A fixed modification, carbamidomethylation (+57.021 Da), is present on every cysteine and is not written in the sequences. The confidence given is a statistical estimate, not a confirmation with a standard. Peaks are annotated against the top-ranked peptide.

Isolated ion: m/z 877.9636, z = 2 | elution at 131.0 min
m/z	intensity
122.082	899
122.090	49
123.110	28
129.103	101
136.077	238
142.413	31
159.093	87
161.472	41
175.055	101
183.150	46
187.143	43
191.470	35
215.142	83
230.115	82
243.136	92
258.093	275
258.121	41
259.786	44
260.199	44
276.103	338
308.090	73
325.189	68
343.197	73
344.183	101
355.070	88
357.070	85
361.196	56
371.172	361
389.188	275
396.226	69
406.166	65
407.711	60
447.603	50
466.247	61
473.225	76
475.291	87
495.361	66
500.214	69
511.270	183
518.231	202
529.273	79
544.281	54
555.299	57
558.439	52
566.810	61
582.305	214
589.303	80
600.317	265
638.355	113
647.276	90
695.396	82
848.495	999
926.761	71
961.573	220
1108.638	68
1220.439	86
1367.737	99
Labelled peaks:
- 129.10: y1-H2O
- 136.08: imm Y
- 175.06: b1
- 215.14: TL internal
- 243.14: LE internal
- 258.09: b2-H2O
- 260.20: y2
- 276.10: b2
- 344.18: TLE internal
- 361.20: a3
- 371.17: b3-H2O
- 389.19: b3
- 406.17: EEF internal
- 473.23: TLEE internal
- 475.29: y4
- 500.21: b4-H2O
- 518.23: b4
- 589.30: PIYSQ internal
- 638.36: y5
- 647.28: b5
- 848.50: y7
- 961.57: y8
- 1108.64: y9
Ranking:
- (carb)-MTLEEFLPIYSQIK (probable, 90%)
Mods: carbamylation on the N-terminus | Monoisotopic mass: 1753.8961 Da | Error: +9.4 ppm | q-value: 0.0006 | Measured neutral mass: 1753.913 Da | Order not fixed by the main ion series: P8-I9, S11-Q12, I13-K14

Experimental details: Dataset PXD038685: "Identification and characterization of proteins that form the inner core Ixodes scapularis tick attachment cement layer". Organisms in this study: Ixodes scapularis and Oryctolagus cuniculus. Laser-captured cement from skin cryosections extracted in urea buffer, reduced (TCEP), alkylated (iodoacetamide), trypsin-digested in solution; nanoflow reversed-phase C18 LC-MS/MS on Easy NanoLC II with Q Exactive, searched against tick and rabbit proteins. Protein cleavage by trypsin. Measurements were performed with Q Exactive HF as the instrument.